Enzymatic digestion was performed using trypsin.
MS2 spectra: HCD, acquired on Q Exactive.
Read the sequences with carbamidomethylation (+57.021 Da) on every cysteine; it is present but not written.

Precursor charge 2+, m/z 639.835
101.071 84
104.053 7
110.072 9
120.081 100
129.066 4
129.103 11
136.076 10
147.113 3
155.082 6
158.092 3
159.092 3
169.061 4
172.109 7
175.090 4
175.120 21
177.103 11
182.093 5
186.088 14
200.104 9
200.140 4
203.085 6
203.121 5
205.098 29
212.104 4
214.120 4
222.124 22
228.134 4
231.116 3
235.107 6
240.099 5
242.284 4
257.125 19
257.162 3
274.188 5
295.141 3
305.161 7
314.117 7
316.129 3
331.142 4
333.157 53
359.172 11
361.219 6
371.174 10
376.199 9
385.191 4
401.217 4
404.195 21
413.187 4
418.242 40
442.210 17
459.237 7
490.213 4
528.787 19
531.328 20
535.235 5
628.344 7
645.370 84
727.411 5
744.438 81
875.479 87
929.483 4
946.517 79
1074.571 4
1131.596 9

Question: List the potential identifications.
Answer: FGQAMVNLGSVR
P(correct): 0.99

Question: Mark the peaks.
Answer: 101.071 (imm Q) | 104.053 (imm M) | 120.081 (imm F) | 158.092 (y1-NH3) | 172.109 (int(QA-CO)) | 175.090 (int(AM-CO)) | 175.120 (y1) | 177.103 (a2) | 186.088 (int(GQ)) | 200.104 (int(QA)) | 200.140 (int(NL-CO)) | 203.085 (int(AM)) | 203.121 (int(MV-CO)) | 205.098 (b2) | 214.120 (int(VN)) | 228.134 (int(NL)) | 231.116 (int(MV)) | 257.125 (int(GQA)) | 257.162 (y2-NH3) | 274.188 (y2) | 305.161 (a3) | 316.129 (b3-NH3) | 331.142 (int(QAM)) | 333.157 (b3) | 361.219 (y3) | 376.199 (a4) | 401.217 (y4-NH3) | 404.195 (b4) | 418.242 (y4) | 528.787 (y10-H2O(2+)) | 531.328 (y5) | 535.235 (b5) | 628.344 (y6-NH3) | 645.370 (y6) | 727.411 (y7-NH3) | 744.438 (y7) | 875.479 (y8) | 929.483 (y9-NH3) | 946.517 (y9) | 1074.571 (y10) | 1131.596 (y11)